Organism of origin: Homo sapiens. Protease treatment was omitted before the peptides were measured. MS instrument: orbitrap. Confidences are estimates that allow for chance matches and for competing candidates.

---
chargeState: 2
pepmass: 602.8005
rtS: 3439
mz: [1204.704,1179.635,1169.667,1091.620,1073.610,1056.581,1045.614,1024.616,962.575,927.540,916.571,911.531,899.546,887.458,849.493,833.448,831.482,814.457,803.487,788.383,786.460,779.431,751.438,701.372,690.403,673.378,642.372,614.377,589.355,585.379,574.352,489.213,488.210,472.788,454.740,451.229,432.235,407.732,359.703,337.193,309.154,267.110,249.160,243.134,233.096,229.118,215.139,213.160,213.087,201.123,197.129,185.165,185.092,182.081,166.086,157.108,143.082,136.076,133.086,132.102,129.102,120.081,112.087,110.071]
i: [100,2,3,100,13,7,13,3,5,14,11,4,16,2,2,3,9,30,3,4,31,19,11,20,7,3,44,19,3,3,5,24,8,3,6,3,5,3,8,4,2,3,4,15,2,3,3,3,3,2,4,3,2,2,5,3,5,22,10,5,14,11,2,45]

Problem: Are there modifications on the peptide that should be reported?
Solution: Nope.

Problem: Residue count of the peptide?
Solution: A total of 9 residues.

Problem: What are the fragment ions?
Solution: {"166.086": "y1+ +F", "432.235": "b3+ +RQF", "642.372": "b5+ +PL", "779.431": "b6+ +H", "454.740": "b7++ +E", "614.377": "a5+", "751.438": "a6+", "110.071": "immonium H", "112.087": "immonium R-NH3", "120.081": "immonium F"}

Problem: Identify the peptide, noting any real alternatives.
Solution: RQFPLHEMF - secure

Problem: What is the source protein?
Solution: Carabin (TBC1D10C, Q8IV04), residues 141 to 149.

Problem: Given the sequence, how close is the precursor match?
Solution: The theoretical m/z is 602.8002, which gives an error of +0.5 ppm.